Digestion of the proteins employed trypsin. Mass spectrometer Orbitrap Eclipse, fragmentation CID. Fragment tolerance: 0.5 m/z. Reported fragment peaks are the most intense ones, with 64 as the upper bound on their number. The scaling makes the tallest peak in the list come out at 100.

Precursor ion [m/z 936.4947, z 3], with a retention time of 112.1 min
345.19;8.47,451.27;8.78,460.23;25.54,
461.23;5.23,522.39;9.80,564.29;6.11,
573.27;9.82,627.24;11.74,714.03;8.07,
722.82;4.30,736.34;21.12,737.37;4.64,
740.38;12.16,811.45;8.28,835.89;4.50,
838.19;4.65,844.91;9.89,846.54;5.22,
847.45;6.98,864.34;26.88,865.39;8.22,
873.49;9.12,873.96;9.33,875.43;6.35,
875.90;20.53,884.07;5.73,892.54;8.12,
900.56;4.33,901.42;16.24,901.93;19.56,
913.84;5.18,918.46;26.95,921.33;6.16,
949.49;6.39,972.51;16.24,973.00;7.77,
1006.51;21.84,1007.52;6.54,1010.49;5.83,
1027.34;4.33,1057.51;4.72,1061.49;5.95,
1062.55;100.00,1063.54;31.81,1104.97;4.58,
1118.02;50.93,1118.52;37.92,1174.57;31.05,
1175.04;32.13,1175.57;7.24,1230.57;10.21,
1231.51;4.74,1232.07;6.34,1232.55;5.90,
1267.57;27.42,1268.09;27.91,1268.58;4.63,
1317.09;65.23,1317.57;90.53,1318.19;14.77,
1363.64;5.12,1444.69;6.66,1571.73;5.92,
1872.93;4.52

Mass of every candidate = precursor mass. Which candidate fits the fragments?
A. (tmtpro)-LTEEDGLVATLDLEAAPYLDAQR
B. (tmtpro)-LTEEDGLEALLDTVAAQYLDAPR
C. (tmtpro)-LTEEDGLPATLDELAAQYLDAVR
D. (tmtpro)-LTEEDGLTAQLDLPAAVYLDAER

The answer is C, (tmtpro)-LTEEDGLPATLDELAAQYLDAVR.

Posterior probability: 99%
Peak annotations: b7 (1062.55), b22++ (1317.57), b18++ (1118.02), b19++ (1175.04), b7 13C (1063.54), b21++ (1268.09), y8-NH3 (918.46), y7 (864.34), y4 (460.23), y9 (1006.51), y6 (736.34), b14++ (901.93), b16++ (972.51), b9 (1230.57), b13++ (844.91), y5 (573.27), y16++ (873.49), y3 (345.19), y7 13C (865.39), b14-H2O++ or b5 (892.54), b11-H2O++ (714.03), y7-NH3 (847.45), b11 (1444.69), y9 13C (1007.52), b20++ (1232.07), y4 13C (461.23), y12 (1363.64), b9 13C (1231.51), y6 13C (737.37), b15 (1872.93), b13-H2O++ (835.89), b11++ (722.82)